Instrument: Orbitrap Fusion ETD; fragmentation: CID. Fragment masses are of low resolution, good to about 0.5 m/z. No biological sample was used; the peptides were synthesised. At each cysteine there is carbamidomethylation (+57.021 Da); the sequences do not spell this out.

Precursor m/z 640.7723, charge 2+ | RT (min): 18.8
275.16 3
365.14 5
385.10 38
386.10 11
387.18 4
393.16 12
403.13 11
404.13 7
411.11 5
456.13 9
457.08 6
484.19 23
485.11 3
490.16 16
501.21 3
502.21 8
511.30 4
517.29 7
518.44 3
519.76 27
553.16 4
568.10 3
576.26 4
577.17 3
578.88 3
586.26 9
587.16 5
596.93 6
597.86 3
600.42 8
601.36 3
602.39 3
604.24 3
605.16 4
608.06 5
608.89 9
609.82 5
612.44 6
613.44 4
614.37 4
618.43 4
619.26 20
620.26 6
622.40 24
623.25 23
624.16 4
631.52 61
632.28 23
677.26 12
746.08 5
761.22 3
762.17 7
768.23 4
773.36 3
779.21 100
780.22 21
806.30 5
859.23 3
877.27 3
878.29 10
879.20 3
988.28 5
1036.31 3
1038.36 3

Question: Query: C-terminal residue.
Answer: R, that is, arginine.

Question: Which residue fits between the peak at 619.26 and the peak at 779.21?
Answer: The difference is 159.95, which corresponds to cysteine (C) with carbamidomethylation, residue mass 160.03.

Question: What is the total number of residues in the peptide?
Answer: Residues: 10.

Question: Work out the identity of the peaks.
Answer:
b3-H2O or y3-H2O	385.10
b3 or y3	403.13
b4-H2O	484.19
b4-H2O iso1	485.11
y4	490.16
b4	502.21
y8++	519.76
y5	619.26
y5 iso1	620.26
prec-H2O++	631.52
y6-H2O	761.22
y6	779.21
y6 iso1	780.22
y7 or b7	878.29
y8	1038.36

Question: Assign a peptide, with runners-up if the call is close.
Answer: ELCVCESNNR 99%